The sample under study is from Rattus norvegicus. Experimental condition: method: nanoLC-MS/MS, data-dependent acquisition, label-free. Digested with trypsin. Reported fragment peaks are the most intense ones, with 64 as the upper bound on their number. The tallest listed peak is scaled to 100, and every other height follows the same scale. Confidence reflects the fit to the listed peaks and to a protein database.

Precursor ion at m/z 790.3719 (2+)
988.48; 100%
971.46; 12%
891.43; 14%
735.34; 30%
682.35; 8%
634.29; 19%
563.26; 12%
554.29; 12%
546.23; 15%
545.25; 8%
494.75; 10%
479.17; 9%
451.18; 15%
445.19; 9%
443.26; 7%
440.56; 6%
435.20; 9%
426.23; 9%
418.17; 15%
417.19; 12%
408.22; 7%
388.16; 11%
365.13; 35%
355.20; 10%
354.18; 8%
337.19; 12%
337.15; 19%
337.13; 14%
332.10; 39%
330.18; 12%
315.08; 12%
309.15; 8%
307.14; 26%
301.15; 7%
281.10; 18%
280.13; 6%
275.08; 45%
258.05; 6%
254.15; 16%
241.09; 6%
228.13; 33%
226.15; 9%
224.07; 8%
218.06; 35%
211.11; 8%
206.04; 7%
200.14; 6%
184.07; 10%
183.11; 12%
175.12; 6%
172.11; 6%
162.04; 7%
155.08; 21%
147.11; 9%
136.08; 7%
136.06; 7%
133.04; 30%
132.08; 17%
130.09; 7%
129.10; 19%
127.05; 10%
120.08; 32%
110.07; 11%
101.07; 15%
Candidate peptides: {"INC(+57.02)GFPGVTAQQC(+57.02)K": "near certain, 99%"}
Mods: carbamidomethylation on C3 and carbamidomethylation on C13
Calculated monoisotopic mass: 1578.7283 Da
Bonds covered: 11 of 13
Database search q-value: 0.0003
Protein: Trefoil factor 1 (Tff1, Q63467)
Residues: 36-49
Species: Rattus norvegicus
Fragment annotation: y1 (147.11) | y2 (307.14) | y3 (435.20) | y4 (563.26) | y5 (634.29) | y6 (735.34) | y8 (891.43) | y9 (988.48) | y9²⁺ (494.75) | b2 (228.13) | b3 (388.16) | b4 (445.19) | y1-H2O (129.10) | y1-NH3 (130.09) | y3-H2O (417.19) | y3-NH3 (418.17) | y4-H2O (545.25) | y4-NH3 (546.23) | y9-NH3 (971.46) | b2-NH3 (211.11) | a2 (200.14) | int(PGV) (254.15) | int(TAQ) (301.15) | int(NC(+57.02)G) (332.10) | int(PGVT) (355.20) | int(C(+57.02)GF) (365.13) | int(PGVTA) (426.23) | int(NC(+57.02)GF) (479.17) | int(PGVTAQ) (554.29) | immonium Q (101.07) | immonium F (120.08) | immonium C(cam) (133.04)